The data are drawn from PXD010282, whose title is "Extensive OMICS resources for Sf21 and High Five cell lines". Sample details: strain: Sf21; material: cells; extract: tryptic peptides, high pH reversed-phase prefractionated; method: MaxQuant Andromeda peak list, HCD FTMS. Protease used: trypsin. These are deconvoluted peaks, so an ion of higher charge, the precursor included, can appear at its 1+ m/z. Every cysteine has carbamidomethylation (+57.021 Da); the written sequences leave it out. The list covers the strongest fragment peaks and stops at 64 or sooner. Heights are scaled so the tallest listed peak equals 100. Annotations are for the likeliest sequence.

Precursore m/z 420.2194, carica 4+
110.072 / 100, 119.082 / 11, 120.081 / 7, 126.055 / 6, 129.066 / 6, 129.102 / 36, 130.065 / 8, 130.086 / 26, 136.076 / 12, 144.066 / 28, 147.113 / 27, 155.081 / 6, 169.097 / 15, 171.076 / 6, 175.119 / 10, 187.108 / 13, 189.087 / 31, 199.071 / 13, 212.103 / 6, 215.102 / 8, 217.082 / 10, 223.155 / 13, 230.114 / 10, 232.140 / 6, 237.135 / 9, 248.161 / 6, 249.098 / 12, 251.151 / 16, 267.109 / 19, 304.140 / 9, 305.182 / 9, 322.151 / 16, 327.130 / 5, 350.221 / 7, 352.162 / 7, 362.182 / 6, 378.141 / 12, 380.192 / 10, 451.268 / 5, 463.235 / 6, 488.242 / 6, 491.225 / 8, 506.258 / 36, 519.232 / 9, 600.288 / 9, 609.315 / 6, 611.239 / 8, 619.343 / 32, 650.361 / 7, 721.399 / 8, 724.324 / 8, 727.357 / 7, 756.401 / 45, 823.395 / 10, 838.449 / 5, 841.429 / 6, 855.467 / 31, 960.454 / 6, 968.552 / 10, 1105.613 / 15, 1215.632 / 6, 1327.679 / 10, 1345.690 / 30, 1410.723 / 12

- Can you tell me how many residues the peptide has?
  15 residues long.

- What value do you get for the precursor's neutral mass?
  The neutral mass is 1676.848 Da, from (m/z − 1.00728) × 4.

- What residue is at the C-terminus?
  Residue: lysine (K).

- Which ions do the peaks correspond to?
  110.072: immonium H
756.401: y7
129.102: y1-H2O
506.258: y5
619.343: y6
855.467: y8
189.087: DT-CO internal
1345.690: y12-NH3
147.113: y1
130.086: y1-NH3
267.109: EH internal
251.151: HI internal
1105.613: y10
223.155: HI-CO internal
187.108: a2
199.071: DT-H2O internal
249.098: EH-H2O internal
380.192: EHI internal
968.552: y9
823.395: b7
217.082: DT internal
230.114: TQ internal
237.135: VH internal
305.182: y3
215.102: b2
350.221: HIV internal
609.315: y11-NH3^2
248.161: y2
488.242: y5-H2O
362.182: EHI-H2O internal
212.103: TQ-H2O internal
838.449: y8-NH3

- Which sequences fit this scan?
  VDTQEHIVHLSNGTK - almost certain, 99%

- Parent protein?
  SFRICE_000615 (SFRICE_000615, A0A2H1V112, Spodoptera frugiperda), residues 267 to 281 (other genes whose proteins hold it: 1).